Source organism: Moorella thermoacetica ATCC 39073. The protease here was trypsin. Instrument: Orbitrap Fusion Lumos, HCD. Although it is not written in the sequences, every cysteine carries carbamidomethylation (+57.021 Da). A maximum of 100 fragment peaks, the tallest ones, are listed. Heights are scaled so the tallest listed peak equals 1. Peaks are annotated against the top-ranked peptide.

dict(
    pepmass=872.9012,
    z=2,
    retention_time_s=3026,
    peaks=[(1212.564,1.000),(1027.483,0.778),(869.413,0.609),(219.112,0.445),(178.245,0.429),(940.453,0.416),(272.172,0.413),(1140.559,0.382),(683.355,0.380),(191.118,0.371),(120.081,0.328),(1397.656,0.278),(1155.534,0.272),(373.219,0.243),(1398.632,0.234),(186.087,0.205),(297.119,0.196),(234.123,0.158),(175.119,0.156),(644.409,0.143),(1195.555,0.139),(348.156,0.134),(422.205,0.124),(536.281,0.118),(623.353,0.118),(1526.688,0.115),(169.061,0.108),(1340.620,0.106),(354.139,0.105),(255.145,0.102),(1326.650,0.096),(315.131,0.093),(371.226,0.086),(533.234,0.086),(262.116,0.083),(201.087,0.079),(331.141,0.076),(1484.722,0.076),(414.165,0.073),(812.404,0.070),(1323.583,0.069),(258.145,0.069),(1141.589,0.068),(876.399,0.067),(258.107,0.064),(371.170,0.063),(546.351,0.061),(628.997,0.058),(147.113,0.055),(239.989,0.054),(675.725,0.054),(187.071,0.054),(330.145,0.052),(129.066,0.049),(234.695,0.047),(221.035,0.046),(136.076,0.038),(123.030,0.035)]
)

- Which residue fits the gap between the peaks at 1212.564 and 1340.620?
  Between the peaks lies a gap of 128.056, matching glutamine (Q), for which the residue mass is 128.059.

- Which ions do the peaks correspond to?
    175.12 y1
  272.17 y2
  373.22 y3
  536.28 y4
  683.36 y5
  812.40 y6
  869.41 y7
  940.45 y8
  1027.48 y9
  1155.53 y10
  1212.56 y11
  1340.62 y12
  1397.66 y13
  1526.69 y14
  219.11 b2
  348.16 b3
  533.23 b5
  255.15 y2-NH3
  1195.56 y11-NH3
  1323.58 y12-NH3
  330.15 b3-H2O
  191.12 a2
  129.07 int(AG)
  169.06 int(EG-H2O)
  186.09 int(GQ)
  187.07 int(EG)
  201.09 int(AE)
  258.11 int(AEG)
  297.12 int(EGQ-H2O)
  315.13 int(EGQ)
  371.17 int(GQGQ)
  120.08 imm. F
  136.08 imm. Y

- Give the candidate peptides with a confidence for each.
  FAEGQGQSAGEFYTPR (confidence 99%)

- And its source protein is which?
  site-specific DNA-methyltransferase (adenine-specific) (Moth_1672, Q2RHW5), residues 173 to 188 (not unique: other genes encoding it, 1).

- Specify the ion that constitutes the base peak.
  mz=1212.564; ion=y11; description=the last 11 residues (GQSAGEFYTPR), charge 1+